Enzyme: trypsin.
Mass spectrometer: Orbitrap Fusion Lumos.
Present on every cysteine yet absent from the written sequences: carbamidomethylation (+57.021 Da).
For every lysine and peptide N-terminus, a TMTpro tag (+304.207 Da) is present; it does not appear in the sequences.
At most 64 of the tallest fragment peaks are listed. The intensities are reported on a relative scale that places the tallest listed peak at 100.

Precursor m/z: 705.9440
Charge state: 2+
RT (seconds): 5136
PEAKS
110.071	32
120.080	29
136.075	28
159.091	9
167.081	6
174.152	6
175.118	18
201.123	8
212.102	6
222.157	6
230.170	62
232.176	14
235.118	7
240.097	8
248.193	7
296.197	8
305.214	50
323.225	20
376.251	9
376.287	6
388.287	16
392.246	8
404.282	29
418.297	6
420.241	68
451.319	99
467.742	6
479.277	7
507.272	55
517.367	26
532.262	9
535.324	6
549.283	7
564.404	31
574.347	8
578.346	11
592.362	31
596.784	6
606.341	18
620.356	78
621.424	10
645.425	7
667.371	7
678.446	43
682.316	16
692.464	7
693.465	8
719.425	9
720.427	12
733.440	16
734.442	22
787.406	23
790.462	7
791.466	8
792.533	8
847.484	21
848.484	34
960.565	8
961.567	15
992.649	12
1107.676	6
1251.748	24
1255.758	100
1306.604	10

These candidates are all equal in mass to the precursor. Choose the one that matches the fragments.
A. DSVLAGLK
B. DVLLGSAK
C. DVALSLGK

Option A: DSVLAGLK. The b and y ions that match come to 11 for A, 3 for B and 5 for C.

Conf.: 0.85
Lower-ranked matches: DSLINLK - 0.10
Peak identities (top candidate):
mz,ion
451.319,y1
564.404,y2
621.424,y3
692.464,y4
420.241,b1
507.272,b2
606.341,b3
719.425,b4
790.462,b5
847.484,b6
960.565,b7
392.246,a1
479.277,a2
578.346,a3
305.214,cleaved tag